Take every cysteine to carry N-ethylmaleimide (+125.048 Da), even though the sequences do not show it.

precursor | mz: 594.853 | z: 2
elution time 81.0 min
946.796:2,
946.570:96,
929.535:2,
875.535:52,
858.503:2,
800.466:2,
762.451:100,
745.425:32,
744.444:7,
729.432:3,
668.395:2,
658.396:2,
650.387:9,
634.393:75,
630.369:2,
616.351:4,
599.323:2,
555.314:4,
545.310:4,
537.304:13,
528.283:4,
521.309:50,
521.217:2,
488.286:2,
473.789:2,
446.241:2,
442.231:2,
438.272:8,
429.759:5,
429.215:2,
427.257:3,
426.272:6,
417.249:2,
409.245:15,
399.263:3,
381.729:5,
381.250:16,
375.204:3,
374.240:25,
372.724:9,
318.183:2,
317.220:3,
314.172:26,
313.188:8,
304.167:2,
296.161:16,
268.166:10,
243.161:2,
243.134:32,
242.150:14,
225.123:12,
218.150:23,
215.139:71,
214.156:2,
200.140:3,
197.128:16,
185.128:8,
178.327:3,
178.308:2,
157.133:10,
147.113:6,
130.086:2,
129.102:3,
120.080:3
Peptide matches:
#1 ELALQIFGVAK | 99%
Modified residues: none
Molecular formula: C56H93N13O15
Theoretical neutral mass: 1187.6914 Da
Matched intensity: 88%
Bond coverage: 9 of 10
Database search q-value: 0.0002
Observed mass: 1187.691 Da
Order taken from the database: E1-L2
Ion assignments: 762.451 [y7], 946.570 [y9], 634.393 [y6], 215.139 [a2], 875.535 [y8], 521.309 [y5], 745.425 [y7-NH3], 243.134 [b2], 314.172 [b3], 374.240 [y4], 218.150 [y2], 296.161 [b3-H2O], 409.245 [b4-H2O], 242.150 [internal-LQ], 537.304 [b5-H2O], 225.123 [b2-H2O], 157.133 [internal-LA-CO], 650.387 [b6-H2O], 185.128 [internal-LA], 438.272 [y8++], 313.188 [internal-ALQ], 426.272 [internal-LALQ], 147.113 [y1], 429.759 [y8-NH3++], 381.729 [y7++], 555.314 [b5], 427.257 [b4], 317.220 [y3], 399.263 [a4], 129.102 [y1-H2O], 375.204 [internal-FGVA], 120.080 [imm F], 200.140 [y2-H2O], 858.503 [y8-NH3], 473.789 [y9++], 130.086 [y1-NH3], 668.395 [b6], 446.241 [internal-QIFG], 318.183 [internal-IFG], 417.249 [internal-IFGV], 214.156 [internal-LQ-CO], 304.167 [internal-FGV]

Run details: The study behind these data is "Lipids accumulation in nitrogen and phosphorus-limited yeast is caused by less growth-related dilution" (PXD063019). Species listed for the study: Yarrowia lipolytica and Rhodotorula toruloides. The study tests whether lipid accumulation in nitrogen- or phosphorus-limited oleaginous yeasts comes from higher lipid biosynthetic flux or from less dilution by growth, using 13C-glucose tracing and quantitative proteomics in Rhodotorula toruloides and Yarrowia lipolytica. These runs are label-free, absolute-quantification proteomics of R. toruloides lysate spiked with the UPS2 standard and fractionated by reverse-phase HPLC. Experimental condition: strain: IFO0880; material: cells; method: label-free data-dependent acquisition, Orbitrap Fusion Lumos. Digestion enzyme: trypsin. Fragmentation method: HCD.